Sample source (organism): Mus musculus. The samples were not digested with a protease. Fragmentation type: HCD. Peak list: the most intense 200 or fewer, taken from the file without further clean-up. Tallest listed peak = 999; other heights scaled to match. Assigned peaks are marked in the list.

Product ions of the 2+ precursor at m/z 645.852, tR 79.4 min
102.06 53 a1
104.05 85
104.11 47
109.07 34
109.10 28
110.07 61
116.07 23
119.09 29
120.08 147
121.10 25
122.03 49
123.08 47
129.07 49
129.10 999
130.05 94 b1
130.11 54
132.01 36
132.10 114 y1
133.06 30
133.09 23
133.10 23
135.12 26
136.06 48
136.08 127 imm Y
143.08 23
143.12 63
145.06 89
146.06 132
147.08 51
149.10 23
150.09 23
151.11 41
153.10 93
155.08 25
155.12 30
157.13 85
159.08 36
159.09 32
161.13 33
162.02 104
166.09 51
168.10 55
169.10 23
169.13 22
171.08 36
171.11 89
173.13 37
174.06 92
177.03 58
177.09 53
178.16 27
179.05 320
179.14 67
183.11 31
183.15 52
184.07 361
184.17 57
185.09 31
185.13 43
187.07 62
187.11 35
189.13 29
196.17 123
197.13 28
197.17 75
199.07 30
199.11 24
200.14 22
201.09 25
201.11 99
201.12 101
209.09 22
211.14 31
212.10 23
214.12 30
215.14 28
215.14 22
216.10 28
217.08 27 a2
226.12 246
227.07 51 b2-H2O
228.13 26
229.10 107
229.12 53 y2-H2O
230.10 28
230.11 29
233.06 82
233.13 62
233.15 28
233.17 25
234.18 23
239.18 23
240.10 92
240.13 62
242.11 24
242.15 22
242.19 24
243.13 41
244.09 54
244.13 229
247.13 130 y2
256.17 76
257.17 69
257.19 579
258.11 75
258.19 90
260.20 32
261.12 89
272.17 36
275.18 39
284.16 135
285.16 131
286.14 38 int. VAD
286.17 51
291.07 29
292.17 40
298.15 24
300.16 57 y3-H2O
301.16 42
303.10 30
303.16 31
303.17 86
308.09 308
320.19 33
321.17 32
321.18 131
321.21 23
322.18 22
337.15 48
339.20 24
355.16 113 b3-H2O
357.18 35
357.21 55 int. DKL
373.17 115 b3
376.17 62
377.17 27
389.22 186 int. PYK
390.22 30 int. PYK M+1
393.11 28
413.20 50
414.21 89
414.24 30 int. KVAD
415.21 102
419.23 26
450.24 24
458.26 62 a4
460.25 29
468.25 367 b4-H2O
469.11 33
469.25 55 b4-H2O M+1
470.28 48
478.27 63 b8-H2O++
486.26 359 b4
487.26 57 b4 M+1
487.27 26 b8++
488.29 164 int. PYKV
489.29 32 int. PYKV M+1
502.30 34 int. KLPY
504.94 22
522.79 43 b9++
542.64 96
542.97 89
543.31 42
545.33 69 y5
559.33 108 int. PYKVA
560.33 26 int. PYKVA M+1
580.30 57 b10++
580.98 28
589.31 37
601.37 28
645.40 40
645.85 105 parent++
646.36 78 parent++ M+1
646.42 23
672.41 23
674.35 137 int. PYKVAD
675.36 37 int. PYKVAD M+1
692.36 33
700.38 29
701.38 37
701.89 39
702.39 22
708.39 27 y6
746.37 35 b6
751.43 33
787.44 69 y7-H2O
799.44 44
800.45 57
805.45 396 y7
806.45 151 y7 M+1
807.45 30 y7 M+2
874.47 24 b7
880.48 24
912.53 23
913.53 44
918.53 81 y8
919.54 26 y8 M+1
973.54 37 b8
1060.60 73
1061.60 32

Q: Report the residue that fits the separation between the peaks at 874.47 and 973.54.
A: The observed gap, 99.07, agrees with the residue mass of valine (V), 99.07.

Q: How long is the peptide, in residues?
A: Number of residues: 11.

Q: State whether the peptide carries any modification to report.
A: Yes. Mods: acetylation on the N-terminus.

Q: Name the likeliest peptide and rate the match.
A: [Acetyl]-SDKLPYKVADI
Assignment confidence: 0.99

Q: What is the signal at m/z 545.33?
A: The peak at m/z 545.33 is y5: the last 5 residues (KVADI), charge 1+.